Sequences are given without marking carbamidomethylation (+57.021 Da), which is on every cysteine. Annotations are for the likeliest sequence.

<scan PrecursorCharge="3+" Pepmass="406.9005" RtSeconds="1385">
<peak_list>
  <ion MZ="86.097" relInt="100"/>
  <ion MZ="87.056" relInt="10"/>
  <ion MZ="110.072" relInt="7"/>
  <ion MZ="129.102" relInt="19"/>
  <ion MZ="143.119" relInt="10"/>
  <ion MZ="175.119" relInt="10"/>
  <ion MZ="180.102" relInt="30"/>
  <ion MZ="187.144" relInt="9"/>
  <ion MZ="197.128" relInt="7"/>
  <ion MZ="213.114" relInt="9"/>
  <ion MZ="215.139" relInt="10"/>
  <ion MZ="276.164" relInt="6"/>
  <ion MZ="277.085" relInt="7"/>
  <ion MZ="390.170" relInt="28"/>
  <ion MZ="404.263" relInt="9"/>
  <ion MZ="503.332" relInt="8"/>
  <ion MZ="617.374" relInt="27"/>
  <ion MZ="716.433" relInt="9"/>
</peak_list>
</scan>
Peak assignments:
404.263	y3 +TRK
503.332	y4 +V
617.374	y5 +N
390.170	b3 +LM(ox)E
129.102	y1-H2O
197.128	b2-CH4SO
277.085	internal-M(ox)E
86.097	Imm-L/I
87.056	Imm-N
Suggested sequence: LM(ox)ELVNVTRK 0.99
Chemical formula: C52H95N15O16S
Monoisotopic mass: 1217.6802 Da
Mass error: -0.4 ppm
Cleavages seen: 4 of 9
Observed mass: 1217.680 Da

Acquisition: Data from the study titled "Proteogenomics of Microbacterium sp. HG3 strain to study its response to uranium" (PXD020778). The sample under study is from Microbacterium sp. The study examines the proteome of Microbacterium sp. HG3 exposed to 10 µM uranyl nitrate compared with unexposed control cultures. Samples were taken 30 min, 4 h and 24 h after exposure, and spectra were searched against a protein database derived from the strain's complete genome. The sample: strain: HG3. Protein digestion was performed with trypsin. The instrument in this experiment was Q Exactive HF.